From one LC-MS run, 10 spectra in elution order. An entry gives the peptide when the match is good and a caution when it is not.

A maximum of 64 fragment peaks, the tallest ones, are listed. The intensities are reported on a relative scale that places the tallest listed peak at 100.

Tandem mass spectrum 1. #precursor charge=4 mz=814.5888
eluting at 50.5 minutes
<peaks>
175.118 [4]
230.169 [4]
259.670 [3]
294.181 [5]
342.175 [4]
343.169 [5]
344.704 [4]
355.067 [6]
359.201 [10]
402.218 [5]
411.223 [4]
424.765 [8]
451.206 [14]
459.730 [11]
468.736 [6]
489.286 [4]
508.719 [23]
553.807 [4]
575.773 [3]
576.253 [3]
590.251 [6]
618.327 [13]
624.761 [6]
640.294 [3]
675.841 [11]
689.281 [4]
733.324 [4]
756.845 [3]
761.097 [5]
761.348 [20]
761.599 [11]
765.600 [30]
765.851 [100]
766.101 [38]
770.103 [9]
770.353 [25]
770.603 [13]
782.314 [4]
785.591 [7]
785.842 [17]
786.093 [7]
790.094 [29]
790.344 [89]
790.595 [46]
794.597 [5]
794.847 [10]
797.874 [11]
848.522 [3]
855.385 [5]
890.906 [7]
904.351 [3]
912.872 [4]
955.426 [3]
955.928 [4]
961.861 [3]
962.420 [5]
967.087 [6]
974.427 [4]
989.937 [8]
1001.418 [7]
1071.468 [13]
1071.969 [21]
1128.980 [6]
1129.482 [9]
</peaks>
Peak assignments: precursor-H3PO4++++ 13C 790.344, precursor-H3PO4++++ 13C2 790.595, precursor-H3PO4++++ 790.094, b6++ 508.719, y16-H3PO4++ 13C 1071.969, b5++ 451.206, y8++ 618.327, y16-H3PO4++ 1071.468, b6-H3PO4++ 459.730, y11++ 797.874, y9++ 675.841, y3 359.201, y17-H3PO4++ 13C 1129.482, y5++ 424.765, y15-H3PO4++ 989.937, y13++ 890.906, b7++ 590.251, y17-H3PO4++ 1128.980, b8-H3PO4++ 624.761, b3++ 343.169, b5-H3PO4++ 402.218, b3-H3PO4++ 294.181, y12++ 855.385, y7++ 553.807, y6++ 489.286, b9-H3PO4++ 689.281, y3-NH3 342.175, y14++ 13C 955.928, b4-H3PO4++ 344.704, y1 175.118, b11-H3PO4++ 782.314, b14-H3PO4++ 961.861, b13-H3PO4++ 904.351, b2++ 259.670, y14++ 955.426, y5 848.522
Assignment: [+304.2071]-GRS[+79.9663]TDDYS[+79.9663]EADEDDEEEGK[+304.2071]PSR
Assignment confidence: 0.95

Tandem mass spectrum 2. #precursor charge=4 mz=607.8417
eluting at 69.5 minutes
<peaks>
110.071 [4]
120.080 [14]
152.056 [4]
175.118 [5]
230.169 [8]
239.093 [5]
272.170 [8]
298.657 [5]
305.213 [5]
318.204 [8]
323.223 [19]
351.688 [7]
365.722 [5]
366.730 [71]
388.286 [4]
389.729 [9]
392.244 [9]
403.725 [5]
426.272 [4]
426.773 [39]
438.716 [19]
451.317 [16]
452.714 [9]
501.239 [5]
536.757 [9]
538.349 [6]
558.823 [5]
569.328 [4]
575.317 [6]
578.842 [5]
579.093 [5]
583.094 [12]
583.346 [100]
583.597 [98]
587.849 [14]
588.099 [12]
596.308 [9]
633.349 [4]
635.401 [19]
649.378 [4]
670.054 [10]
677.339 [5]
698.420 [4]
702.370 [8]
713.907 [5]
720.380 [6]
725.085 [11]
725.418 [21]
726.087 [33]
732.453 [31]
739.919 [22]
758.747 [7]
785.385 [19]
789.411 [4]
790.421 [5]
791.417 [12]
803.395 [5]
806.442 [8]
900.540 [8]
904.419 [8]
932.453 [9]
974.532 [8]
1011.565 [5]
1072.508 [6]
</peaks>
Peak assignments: y4++ 366.730, y4 732.453, y3 635.401, y1 451.317, b1 392.244, y3++ 318.204, y6 900.540, y2 538.349, cleaved tag 305.213, imm(H) 110.071
Assignment: [+304.2071]-SRSQ[+0.9840]SRSHSPLPAPPSK[+304.2071]
Assignment confidence: 0.65

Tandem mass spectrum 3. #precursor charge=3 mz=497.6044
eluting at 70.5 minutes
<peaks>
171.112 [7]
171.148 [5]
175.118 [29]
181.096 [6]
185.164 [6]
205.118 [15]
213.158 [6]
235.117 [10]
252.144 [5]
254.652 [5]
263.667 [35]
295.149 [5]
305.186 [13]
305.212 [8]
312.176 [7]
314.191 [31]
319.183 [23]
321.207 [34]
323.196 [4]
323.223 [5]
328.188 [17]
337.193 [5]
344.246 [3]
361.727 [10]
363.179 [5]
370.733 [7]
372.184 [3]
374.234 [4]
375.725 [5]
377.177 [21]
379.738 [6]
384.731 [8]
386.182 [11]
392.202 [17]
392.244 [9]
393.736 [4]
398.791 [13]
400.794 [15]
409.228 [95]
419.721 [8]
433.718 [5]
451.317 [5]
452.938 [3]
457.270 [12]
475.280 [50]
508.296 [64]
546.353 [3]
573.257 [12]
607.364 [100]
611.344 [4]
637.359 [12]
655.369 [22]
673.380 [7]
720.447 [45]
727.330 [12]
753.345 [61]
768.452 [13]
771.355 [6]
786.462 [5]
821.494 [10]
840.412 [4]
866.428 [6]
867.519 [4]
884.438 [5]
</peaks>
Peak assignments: y5 607.364, y3 409.228, y4 508.296, b4-H2O 753.345, b2-H3PO4 475.280, y6 720.447, y1 175.118, y3-NH3 392.202, y3++ 205.118, b2 573.257, y7 821.494, internal-PH 235.117, b1 392.244, cleaved tag 305.212, b4-H3PO4 673.380, y2 312.176, internal-LV 213.158, b4 771.355, internal-LV-CO 185.164, b5-H2O 866.428, b5-H3PO4 786.462, y4++ 254.652, y2-NH3 295.149, b5 884.438
Assignment: [+304.2071]-ST[+79.9663]PTLVVPHR
Assignment confidence: 0.95

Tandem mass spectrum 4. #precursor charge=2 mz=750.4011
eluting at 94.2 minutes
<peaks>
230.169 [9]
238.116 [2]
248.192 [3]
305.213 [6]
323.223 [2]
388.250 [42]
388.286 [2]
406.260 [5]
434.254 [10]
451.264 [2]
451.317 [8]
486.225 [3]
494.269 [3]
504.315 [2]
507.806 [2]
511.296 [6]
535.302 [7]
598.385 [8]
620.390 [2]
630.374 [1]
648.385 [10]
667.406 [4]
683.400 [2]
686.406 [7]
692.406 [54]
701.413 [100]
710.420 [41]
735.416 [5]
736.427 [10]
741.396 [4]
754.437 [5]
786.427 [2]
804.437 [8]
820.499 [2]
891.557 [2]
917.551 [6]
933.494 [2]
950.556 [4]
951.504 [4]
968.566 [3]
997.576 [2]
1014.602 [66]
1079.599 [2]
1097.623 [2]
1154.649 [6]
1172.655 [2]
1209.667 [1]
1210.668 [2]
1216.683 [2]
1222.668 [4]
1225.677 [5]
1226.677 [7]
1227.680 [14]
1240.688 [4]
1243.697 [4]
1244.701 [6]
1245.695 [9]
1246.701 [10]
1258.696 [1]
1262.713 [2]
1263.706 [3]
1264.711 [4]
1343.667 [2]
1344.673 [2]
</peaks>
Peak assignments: precursor-H3PO4++ 701.413, b3 648.385, b1 434.254, y2 598.385, y1 451.317, b5-H3PO4 804.437, b2 535.302, cleaved tag 305.213, y4-H3PO4 754.437, b4 735.416, a1 406.260, y3-H3PO4 667.406, precursor-H2O++ 741.396, b6-H3PO4 951.504, y6-H3PO4 968.566, a3 620.390, b3-H2O 630.374
Assignment: [+304.2071]-ETLSS[+79.9663]FK[+304.2071]
Assignment confidence: 0.98

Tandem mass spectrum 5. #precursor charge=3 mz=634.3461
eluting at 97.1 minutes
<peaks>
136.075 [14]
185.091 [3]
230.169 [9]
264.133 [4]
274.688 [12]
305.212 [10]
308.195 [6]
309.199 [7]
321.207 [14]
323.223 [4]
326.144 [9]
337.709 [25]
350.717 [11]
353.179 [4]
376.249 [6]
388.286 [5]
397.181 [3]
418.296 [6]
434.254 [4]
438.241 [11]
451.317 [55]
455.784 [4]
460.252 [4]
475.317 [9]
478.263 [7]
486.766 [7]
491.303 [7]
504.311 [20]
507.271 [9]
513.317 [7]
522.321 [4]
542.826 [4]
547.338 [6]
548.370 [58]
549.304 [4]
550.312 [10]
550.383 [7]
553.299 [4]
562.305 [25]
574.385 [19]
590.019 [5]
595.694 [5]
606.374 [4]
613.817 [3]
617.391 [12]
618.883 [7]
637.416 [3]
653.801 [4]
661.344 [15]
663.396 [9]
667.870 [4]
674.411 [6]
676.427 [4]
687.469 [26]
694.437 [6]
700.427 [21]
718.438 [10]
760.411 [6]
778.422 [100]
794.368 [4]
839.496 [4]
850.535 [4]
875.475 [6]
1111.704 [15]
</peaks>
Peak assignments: b5 778.422, y2 548.370, y1 451.317, y7++ 562.305, y2++ 274.688, y3-H3PO4 617.391, b3 550.312, cleaved tag 305.212, y4-H3PO4 718.438, b4 663.396, y7-H3PO4++ 513.317, y3-H3PO4++ 309.199, internal-PPL 308.195, b5-H2O 760.411, b6 875.475, a3 522.321, y7-H2O++ 553.299
Assignment: [+304.2071]-GTSLDPPLTS[+79.9663]PK[+304.2071]
Assignment confidence: 0.98

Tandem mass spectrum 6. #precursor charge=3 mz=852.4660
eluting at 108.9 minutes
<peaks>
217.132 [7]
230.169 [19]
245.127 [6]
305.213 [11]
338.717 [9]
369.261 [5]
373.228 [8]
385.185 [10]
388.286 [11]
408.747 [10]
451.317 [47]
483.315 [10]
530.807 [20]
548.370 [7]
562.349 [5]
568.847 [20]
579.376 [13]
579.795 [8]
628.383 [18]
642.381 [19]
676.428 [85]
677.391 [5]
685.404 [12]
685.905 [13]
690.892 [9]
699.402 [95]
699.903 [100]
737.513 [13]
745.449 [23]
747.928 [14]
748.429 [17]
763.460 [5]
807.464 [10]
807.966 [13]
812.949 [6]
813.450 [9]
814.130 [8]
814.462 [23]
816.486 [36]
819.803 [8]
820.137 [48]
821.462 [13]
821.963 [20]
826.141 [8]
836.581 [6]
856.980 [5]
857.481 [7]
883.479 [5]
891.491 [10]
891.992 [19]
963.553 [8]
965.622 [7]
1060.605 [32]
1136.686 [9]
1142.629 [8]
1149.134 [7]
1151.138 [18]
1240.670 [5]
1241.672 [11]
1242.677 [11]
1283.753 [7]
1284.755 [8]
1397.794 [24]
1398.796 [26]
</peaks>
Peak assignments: b7++ 13C 699.903, b7++ 699.402, y3 676.428, y1 451.317, y5-H3PO4 816.486, y7-H3PO4 1060.605, b7 13C 1398.796, b7 1397.794, y4-H3PO4 745.449, y7-H3PO4++ 530.807, b5++ 568.847, b9++ 13C 821.963, b6++ 642.381, b11-H3PO4++ 13C 891.992, b8++ 13C 748.429, b8++ 747.928, y2 579.376, b9++ 821.462, b1 737.513, cleaved tag 305.213, b3++ 483.315, y5-H3PO4++ 408.747, b11-H3PO4++ 891.491, y3++ 338.717, b7-NH3++ 690.892, b5 1136.686, b9-NH3++ 13C 813.450, precursor-H3PO4+++ 819.803, b6 13C 1284.755, y7++ 579.795, y6-H3PO4 963.553, y4-H3PO4++ 373.228, internal-PF-CO 217.132, b3 965.622, b6 1283.753, b10++ 13C 857.481, b9-NH3++ 812.949, internal-PF 245.127, b2 836.581, y2-NH3 562.349, b10++ 856.980, b1++ 369.261
Assignment: [+304.2071]-K[+304.2071]VEGNFNPFAS[+79.9663]PQK[+304.2071]
Assignment confidence: 0.99

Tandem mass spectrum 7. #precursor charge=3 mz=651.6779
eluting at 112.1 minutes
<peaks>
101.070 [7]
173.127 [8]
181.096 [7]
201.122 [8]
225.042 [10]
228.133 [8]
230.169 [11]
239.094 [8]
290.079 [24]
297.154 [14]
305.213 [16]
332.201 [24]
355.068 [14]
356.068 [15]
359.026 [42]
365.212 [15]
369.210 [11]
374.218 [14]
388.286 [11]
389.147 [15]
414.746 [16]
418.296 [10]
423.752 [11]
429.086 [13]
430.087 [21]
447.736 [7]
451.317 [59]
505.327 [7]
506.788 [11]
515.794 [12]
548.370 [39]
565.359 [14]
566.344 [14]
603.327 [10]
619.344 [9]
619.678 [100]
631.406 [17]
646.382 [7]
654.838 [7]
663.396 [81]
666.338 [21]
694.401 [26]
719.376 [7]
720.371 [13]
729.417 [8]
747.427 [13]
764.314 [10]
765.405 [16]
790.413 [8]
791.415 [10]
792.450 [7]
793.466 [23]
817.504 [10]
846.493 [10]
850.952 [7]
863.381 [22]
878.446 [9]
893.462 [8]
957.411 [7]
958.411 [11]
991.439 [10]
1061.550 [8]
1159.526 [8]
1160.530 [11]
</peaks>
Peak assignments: y3 663.396, y1 451.317, y3++ 332.201, b4 863.381, b3-H3PO4 666.338, b4-H3PO4 765.405, cleaved tag 305.213, y2 566.344, b7-H2O 13C 1160.530, b5 991.439, b3 764.314, b5-H3PO4 893.462, b7-H2O 1159.526, imm(Q) 101.070
Assignment: [+304.2071]-YS[+79.9663]EVQVSIPDK[+304.2071]
Assignment confidence: 0.98

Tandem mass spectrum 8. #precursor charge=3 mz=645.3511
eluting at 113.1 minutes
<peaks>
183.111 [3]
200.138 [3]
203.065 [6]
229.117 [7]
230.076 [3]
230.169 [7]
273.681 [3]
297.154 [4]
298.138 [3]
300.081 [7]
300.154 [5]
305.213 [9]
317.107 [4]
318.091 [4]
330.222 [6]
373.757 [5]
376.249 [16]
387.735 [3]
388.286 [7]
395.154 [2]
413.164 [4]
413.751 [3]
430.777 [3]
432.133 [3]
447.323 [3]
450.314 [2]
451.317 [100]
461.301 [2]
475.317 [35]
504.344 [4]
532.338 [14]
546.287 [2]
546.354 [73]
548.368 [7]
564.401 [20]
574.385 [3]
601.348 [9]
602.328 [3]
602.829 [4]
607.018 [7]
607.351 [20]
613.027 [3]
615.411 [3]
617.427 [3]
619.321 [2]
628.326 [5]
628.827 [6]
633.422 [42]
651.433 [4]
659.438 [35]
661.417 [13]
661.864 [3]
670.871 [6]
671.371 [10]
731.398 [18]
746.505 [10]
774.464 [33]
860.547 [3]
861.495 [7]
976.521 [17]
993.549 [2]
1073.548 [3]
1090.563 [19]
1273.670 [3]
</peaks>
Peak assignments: y1 451.317, b3 546.354, y3-H3PO4 633.422, b4 659.438, b2 475.317, b5 774.464, y2 564.401, b8 1090.563, y3 731.398, b7 976.521, b1 376.249, y4-H3PO4 746.505, cleaved tag 305.213, internal-LD 229.117, b6 861.495, internal-DSD-H2O 300.081, internal-DS 203.065, y4-H3PO4++ 373.757, internal-ALD 300.154, internal-DSD 318.091, internal-SDN 317.107, internal-DN 230.076, y6 1073.548, y5-H3PO4 860.547, y5-H3PO4++ 430.777, a2 447.323, internal-DSDN 432.133
Assignment: [+304.2071]-AVALDSDNIS[+79.9663]LK[+304.2071]
Assignment confidence: 0.99

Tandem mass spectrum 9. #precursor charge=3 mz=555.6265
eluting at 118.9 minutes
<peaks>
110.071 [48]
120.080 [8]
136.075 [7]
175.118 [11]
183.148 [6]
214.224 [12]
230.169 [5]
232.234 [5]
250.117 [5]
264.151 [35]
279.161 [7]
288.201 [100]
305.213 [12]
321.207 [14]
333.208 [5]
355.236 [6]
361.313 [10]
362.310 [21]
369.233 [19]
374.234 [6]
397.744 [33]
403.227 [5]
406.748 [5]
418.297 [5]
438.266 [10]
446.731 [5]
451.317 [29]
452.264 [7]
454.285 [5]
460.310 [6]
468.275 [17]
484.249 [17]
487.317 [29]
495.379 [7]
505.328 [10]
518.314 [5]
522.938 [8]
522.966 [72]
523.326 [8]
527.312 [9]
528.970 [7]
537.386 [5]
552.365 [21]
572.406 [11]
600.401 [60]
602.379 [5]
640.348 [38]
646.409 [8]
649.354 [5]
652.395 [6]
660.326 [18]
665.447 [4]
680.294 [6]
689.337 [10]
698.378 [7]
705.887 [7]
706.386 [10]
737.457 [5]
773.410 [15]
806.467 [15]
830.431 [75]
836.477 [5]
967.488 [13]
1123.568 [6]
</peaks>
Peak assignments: y2 288.201, y7 830.431, precursor-H3PO4+++ 522.966, b3-H3PO4 600.401, imm(H) 110.071, b9-H3PO4++ 640.348, b5-H3PO4++ 397.744, b2-H3PO4 487.317, b4-H3PO4++ 369.233, y5 660.326, y8++ 484.249, y6 773.410, y8 967.488, cleaved tag 305.213, y1 175.118, b9++ 689.337, b3 698.378, b6-H3PO4++ 454.285, y3 403.227, b7-H3PO4++ 518.314, b4-H3PO4 737.457, b5++ 446.731
Assignment: [+304.2071]-S[+79.9663]LLHGLQEDLR
Assignment confidence: 0.98

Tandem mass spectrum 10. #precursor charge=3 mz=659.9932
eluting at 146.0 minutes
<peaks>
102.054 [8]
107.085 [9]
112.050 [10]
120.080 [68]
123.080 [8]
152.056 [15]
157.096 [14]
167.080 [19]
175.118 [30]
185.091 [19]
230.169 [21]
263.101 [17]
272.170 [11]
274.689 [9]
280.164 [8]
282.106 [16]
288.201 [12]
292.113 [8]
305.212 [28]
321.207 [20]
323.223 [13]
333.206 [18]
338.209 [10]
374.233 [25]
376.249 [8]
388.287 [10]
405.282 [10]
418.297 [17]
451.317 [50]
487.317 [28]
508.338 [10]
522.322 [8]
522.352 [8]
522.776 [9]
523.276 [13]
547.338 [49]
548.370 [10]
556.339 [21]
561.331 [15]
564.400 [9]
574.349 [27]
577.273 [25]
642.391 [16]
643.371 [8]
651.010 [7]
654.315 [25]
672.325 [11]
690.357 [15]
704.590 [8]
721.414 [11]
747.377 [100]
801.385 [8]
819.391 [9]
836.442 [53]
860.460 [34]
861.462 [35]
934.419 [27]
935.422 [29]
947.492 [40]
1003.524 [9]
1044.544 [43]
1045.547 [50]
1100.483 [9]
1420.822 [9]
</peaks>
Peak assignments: y6 747.377, imm(F) 120.080, b5-H3PO4 836.442, y9 13C 1045.547, y9 1044.544, y8 947.492, y7 13C 861.462, y7 860.460, y1 175.118, b5 13C 935.422, b2-H3PO4 487.317, cleaved tag 305.212, b3-H3PO4 574.349, b5 934.419, y4 577.273, precursor-NH3+++ 654.315, internal-PS 185.091, internal-PS-H2O 167.080, internal-FD 263.101, y5 690.357, internal-PS-CO 157.096, y2 288.201, b3 672.325, b4-H3PO4 721.414, b7-H2O 1100.483, y9++ 522.776, b4 819.391, imm(E) 102.054, b4-H2O 801.385
Assignment: [+304.2071]-S[+79.9663]LSFDPSLGLC[+57.0215]ELR
Assignment confidence: 0.98

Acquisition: TMT-labelled peptides enriched for phosphopeptides (pS/pT/pY), fractionated, analysed by LC-MS with a 180 min gradient. The sample: fraction: 1. Protease used: trypsin. The data were collected using HCD fragmentation.